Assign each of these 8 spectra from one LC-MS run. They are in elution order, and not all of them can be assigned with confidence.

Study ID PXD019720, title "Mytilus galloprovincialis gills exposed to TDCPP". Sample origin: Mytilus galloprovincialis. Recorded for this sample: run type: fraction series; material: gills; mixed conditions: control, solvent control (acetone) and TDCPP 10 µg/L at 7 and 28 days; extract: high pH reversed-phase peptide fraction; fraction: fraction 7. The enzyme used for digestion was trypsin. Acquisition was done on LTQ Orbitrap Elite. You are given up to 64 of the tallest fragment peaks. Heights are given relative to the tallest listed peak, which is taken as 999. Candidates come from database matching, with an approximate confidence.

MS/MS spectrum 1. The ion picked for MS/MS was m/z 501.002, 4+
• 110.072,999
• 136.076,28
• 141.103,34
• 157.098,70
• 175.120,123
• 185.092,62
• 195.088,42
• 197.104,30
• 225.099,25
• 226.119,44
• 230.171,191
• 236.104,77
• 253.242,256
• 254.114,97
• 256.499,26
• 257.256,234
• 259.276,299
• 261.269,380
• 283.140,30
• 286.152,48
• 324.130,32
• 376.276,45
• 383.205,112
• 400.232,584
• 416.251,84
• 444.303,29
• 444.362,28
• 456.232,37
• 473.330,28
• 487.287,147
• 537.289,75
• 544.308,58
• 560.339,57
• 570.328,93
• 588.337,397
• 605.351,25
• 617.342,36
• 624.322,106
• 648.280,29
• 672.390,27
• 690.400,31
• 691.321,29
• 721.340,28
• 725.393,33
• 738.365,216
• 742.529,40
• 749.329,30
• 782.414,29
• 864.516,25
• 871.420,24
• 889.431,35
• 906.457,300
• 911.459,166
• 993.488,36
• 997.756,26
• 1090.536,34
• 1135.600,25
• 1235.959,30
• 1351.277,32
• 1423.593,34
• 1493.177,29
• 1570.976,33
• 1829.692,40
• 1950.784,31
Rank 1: [TMT6plex]-WATHGEPSS[Dehydrated]VNSHPQR 85%
Share of listed intensity explained: 69%
What each peak is:
m/z 110.072: immonium H
m/z 157.098: PS-CO internal
m/z 175.120: y1
m/z 185.092: PS internal
m/z 195.088: HG internal
m/z 197.104: SH-CO internal
m/z 225.099: SH internal
m/z 226.119: PQ internal
m/z 230.171: intact tag
m/z 236.104: PSS[Dehydrated]-H2O internal
m/z 254.114: PSS[Dehydrated] internal
m/z 283.140: S[Dehydrated]VN internal
m/z 286.152: y2-NH3
m/z 324.130: HGE internal
m/z 383.205: y3-NH3
m/z 400.232: y3
m/z 416.251: b1
m/z 456.232: b6²⁺
m/z 487.287: b2
m/z 537.289: y4
m/z 560.339: a3
m/z 570.328: b3-H2O
m/z 588.337: b3
m/z 624.322: y5
m/z 721.340: y6-NH3
m/z 725.393: b4
m/z 738.365: y6
m/z 782.414: b5
m/z 889.431: y8-NH3
m/z 906.457: y8
m/z 911.459: b6
m/z 993.488: y9
m/z 1090.536: y10

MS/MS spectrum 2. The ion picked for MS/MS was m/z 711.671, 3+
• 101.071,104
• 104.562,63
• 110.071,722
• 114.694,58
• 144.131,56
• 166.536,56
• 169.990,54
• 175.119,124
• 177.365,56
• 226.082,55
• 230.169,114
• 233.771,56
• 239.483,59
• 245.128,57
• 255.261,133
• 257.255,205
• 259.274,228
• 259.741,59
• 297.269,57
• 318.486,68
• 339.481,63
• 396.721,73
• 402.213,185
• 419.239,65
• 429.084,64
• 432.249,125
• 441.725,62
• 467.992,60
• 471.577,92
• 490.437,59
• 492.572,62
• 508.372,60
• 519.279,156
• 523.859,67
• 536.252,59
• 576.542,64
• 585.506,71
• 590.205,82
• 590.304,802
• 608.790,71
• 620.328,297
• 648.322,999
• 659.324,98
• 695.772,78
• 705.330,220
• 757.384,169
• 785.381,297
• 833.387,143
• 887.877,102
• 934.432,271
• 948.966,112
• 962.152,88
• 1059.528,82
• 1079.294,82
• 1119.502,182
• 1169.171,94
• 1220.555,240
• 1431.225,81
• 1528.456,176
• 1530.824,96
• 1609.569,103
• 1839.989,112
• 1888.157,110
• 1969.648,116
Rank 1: [TMT6plex]-MASEHQTGQTQN[Deamidated]GNPFR 99%
Share of listed intensity explained: 59%
What each peak is:
m/z 101.071: immonium Q
m/z 110.071: immonium H
m/z 175.119: y1
m/z 230.169: intact tag
m/z 245.128: PF internal
m/z 402.213: y3-NH3
m/z 419.239: y3
m/z 432.249: b2
m/z 519.279: b3
m/z 536.252: b8²⁺
m/z 590.304: y5
m/z 620.328: a4
m/z 648.322: b4
m/z 705.330: y6
m/z 757.384: a5
m/z 785.381: b5
m/z 833.387: y7
m/z 934.432: y8
m/z 1119.502: y10
m/z 1220.555: y11

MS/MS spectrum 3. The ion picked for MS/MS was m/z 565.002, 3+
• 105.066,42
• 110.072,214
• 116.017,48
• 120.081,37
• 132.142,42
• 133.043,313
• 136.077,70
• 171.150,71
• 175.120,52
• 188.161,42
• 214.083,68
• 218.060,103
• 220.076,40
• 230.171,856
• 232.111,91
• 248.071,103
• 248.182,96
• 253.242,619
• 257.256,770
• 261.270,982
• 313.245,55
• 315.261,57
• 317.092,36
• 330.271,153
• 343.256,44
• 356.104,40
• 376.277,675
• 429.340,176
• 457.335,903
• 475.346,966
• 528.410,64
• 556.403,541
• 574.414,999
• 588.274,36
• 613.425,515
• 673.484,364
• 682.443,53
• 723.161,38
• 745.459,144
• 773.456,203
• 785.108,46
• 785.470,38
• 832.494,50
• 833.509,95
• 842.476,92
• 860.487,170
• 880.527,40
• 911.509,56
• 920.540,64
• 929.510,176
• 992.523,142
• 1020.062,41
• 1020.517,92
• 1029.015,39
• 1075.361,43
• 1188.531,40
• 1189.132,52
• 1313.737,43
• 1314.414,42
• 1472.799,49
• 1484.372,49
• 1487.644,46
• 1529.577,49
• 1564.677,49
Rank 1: K[TMT6plex]VVGC[Carbamidomethyl]SC[Carbamidomethyl]VVVK[TMT6plex] 99%
Share of listed intensity explained: 63%
What each peak is:
m/z 133.043: immonium C(cam)
m/z 218.060: GC[Carbamidomethyl] internal
m/z 220.076: C[Carbamidomethyl]S-CO internal
m/z 230.171: intact tag
m/z 248.071: C[Carbamidomethyl]S internal
m/z 330.271: a1
m/z 376.277: y1
m/z 429.340: a2
m/z 457.335: b2
m/z 475.346: y2
m/z 528.410: a3
m/z 556.403: b3
m/z 574.414: y3
m/z 613.425: b4
m/z 673.484: y4
m/z 745.459: a5
m/z 773.456: b5
m/z 832.494: a6
m/z 833.509: y5
m/z 842.476: b6-H2O
m/z 860.487: b6
m/z 920.540: y6
m/z 992.523: a7
m/z 1020.517: b7

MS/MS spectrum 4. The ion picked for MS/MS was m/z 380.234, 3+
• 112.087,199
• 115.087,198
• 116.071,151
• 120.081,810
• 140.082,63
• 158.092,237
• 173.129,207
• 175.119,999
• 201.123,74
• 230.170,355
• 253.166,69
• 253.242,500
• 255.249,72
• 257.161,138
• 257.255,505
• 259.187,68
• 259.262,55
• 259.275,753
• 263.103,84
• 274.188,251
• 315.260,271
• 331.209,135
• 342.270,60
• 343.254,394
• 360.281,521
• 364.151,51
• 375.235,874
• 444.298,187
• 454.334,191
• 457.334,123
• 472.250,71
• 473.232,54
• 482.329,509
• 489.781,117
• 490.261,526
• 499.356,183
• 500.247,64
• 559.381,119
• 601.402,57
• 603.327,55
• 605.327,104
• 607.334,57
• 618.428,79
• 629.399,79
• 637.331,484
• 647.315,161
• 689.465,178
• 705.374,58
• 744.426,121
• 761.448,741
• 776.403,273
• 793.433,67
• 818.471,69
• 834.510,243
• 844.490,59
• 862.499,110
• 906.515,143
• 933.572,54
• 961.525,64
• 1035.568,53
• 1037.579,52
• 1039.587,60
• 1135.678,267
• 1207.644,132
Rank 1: [TMT6plex]-LRFDTVR with an M+3 precursor 99%
Share of listed intensity explained: 61%
What each peak is:
m/z 112.087: immonium R-NH3
m/z 120.081: immonium F
m/z 158.092: y1-NH3
m/z 173.129: TV-CO internal
m/z 175.119: y1
m/z 201.123: TV internal
m/z 230.170: intact tag
m/z 257.161: y2-NH3
m/z 263.103: FD internal
m/z 274.188: y2
m/z 315.260: a1
m/z 343.254: b1
m/z 364.151: FDT internal
m/z 375.235: y3
m/z 472.250: y4-H2O
m/z 473.232: y4-NH3
m/z 482.329: b2-NH3
m/z 490.261: y4
m/z 499.356: b2
m/z 618.428: a3
m/z 629.399: b3-NH3
m/z 637.331: y5
m/z 744.426: b4-NH3
m/z 761.448: b4
m/z 776.403: y6-NH3
m/z 793.433: y6
m/z 844.490: b5-H2O
m/z 862.499: b5
m/z 1135.678: precursor

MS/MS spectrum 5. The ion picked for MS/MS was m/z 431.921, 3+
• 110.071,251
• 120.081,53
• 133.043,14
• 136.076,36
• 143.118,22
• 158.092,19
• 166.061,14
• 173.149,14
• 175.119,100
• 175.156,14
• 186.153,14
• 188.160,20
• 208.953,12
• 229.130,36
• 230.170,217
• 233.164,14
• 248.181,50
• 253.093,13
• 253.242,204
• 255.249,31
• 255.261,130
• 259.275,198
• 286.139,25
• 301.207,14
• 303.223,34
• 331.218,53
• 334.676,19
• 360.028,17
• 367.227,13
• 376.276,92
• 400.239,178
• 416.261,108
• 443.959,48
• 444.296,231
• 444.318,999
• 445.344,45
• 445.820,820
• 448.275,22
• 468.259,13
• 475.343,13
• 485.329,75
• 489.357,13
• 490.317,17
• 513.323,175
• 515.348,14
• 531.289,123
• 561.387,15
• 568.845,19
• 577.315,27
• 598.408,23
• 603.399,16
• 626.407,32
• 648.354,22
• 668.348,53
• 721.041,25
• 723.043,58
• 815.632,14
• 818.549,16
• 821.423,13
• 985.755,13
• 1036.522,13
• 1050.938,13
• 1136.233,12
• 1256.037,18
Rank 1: [TMT6plex]-TS[Dehydrated]LIHDGLAR 85%
Share of listed intensity explained: 30%
What each peak is:
m/z 110.071: immonium H
m/z 158.092: y1-NH3
m/z 175.119: y1
m/z 229.130: y2-NH3
m/z 230.170: intact tag
m/z 286.139: DGL internal
m/z 303.223: a1
m/z 331.218: b1
m/z 334.676: y6²⁺
m/z 400.239: b2
m/z 416.261: y4
m/z 468.259: b7²⁺
m/z 485.329: a3
m/z 513.323: b3
m/z 531.289: y5
m/z 598.408: a4
m/z 626.407: b4
m/z 668.348: y6

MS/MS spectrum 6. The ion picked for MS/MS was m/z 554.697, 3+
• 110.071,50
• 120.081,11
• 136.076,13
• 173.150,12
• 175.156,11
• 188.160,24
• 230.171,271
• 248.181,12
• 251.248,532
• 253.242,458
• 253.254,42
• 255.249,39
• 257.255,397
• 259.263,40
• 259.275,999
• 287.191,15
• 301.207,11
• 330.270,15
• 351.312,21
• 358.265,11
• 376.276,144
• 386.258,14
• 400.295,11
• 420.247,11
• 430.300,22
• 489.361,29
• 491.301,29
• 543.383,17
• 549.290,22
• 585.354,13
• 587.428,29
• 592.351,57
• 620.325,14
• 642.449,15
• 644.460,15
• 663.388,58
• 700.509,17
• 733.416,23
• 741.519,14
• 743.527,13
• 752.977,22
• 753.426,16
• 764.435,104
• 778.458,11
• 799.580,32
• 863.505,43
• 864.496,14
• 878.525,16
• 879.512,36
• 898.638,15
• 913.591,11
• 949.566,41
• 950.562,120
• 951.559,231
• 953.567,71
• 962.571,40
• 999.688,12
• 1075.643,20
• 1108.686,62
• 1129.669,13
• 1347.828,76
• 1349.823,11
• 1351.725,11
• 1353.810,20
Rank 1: [TMT6plex]-K[TMT6plex]LVVTEGTK[TMT6plex] 40%
What each peak is:
m/z 230.171: intact tag
m/z 358.265: y1-H2O
m/z 376.276: y1
m/z 400.295: b3²⁺
m/z 587.428: b1
m/z 663.388: y4
m/z 700.509: b2
m/z 764.435: y5
m/z 799.580: b3
m/z 863.505: y6
m/z 898.638: b4
m/z 962.571: y7
m/z 999.688: b5
m/z 1075.643: y8

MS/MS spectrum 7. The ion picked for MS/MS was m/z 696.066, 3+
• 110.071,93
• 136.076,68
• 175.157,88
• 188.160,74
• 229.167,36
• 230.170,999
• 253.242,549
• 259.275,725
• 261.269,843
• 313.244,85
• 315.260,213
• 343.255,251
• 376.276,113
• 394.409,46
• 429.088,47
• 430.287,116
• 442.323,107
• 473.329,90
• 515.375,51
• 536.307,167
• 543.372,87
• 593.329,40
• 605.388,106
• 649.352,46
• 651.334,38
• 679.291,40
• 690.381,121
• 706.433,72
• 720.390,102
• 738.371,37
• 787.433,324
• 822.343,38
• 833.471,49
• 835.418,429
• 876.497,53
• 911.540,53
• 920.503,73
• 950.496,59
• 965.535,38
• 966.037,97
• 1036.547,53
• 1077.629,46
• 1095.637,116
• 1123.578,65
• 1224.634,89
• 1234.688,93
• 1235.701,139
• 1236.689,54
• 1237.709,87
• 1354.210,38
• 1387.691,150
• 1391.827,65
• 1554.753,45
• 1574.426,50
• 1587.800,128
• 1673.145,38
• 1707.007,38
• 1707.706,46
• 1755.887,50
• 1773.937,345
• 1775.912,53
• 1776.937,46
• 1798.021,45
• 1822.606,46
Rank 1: [TMT6plex]-ISIYTSK[TMT6plex]PSN[Deamidated]C[Carbamidomethyl]K[TMT6plex] 99%
Share of listed intensity explained: 31%
What each peak is:
m/z 136.076: immonium Y
m/z 230.170: intact tag
m/z 315.260: a1
m/z 343.255: b1
m/z 376.276: y1
m/z 430.287: b2
m/z 515.375: a3
m/z 536.307: y2
m/z 543.372: b3
m/z 651.334: y3
m/z 706.433: b4
m/z 738.371: y4
m/z 835.418: y5
m/z 876.497: b6-H2O

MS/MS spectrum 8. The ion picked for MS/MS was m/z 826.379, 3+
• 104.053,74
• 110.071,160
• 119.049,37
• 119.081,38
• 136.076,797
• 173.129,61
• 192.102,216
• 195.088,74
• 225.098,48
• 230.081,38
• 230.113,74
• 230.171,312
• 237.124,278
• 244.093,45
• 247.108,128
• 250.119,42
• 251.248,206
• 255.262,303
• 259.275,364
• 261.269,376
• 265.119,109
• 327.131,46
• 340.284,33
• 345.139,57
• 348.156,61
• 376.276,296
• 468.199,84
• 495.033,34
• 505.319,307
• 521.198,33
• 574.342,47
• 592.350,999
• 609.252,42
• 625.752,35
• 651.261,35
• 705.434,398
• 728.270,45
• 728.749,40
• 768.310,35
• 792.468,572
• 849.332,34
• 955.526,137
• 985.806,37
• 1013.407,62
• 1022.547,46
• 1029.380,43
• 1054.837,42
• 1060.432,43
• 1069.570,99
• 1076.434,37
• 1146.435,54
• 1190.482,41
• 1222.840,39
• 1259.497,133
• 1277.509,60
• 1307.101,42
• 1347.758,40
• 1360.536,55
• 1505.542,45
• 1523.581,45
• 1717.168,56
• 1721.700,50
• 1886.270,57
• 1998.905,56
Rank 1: YTTQDWGHSNSMNYSLSEK[TMT6plex] 99%
Share of listed intensity explained: 66%
What each peak is:
m/z 104.053: immonium M
m/z 110.071: immonium H
m/z 136.076: immonium Y
m/z 195.088: GH internal
m/z 225.098: HS internal
m/z 230.113: TQ internal
m/z 230.171: intact tag
m/z 237.124: a2
m/z 244.093: QD internal
m/z 247.108: b2-H2O
m/z 265.119: b2
m/z 327.131: TQD-H2O internal
m/z 345.139: TQD internal
m/z 348.156: b3-H2O
m/z 376.276: y1
m/z 468.199: WGHS internal
m/z 505.319: y2
m/z 574.342: y3-H2O
m/z 592.350: y3
m/z 609.252: b5
m/z 705.434: y4
m/z 792.468: y5
m/z 955.526: y6
m/z 1069.570: y7
m/z 1076.434: b9
m/z 1190.482: b10
m/z 1259.497: b11-H2O
m/z 1277.509: b11